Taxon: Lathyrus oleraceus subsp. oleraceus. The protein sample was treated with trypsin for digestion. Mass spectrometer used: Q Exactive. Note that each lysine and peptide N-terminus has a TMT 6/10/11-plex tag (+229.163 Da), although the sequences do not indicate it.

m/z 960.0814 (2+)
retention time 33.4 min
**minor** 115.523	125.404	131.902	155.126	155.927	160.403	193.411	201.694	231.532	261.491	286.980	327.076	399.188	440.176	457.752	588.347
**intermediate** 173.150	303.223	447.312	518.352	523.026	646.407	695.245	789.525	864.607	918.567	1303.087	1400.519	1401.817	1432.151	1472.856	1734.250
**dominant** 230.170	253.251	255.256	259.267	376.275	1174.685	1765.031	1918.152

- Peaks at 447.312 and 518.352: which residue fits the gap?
  Measured gap 71.040 versus residue mass 71.037: a match to alanine (A).

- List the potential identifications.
  1. TKETAANVGAAAK: 98%

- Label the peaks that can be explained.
  230.170 = cleaved tag | 303.223 = a1 | 376.275 = y1 | 447.312 = y2 | 518.352 = y3 | 646.407 = y5 | 789.525 = a3 | 918.567 = b4 | 1174.685 = b7 | 1401.817 = b10 | 1472.856 = b11

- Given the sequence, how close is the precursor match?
  m/z (calc) = 960.0801; error = +1.4 ppm.